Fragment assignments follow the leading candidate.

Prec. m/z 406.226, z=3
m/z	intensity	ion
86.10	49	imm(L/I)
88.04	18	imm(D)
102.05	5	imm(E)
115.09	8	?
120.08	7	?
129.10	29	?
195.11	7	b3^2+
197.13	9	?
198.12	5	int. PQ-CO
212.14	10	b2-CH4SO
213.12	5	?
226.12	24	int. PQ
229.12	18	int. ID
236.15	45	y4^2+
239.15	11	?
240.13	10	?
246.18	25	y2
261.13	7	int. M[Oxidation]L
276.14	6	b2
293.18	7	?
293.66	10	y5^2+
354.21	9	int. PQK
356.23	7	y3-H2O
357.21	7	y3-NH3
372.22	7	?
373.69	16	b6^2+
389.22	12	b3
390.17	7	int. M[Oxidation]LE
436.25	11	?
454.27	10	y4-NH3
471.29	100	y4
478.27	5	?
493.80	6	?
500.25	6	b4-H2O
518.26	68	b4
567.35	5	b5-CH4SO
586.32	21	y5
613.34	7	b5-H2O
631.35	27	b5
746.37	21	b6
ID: KM[Oxidation]LEIDPQKV 99%
PTMs: oxidation on M2; Monoisotopic mass: 1215.6533 Da; From protein: Acetyl-CoA acetyltransferase, mitochondrial (ACAT1, P24752)

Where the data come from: Organism(s): Homo sapiens. Sample details: run type: fraction series; strain: SK-N-MC expressing HLA-A*02:01; material: cells; health: Ewing sarcoma; treatment: interferon gamma; dose: 100 IU/mL; time: 24 h; extract: HLA class I peptides (bb7.2 immunoprecipitation); fraction: 8. No protease digestion was performed before the peptides were measured. MS instrument: Orbitrap Fusion | fragmentation: HCD.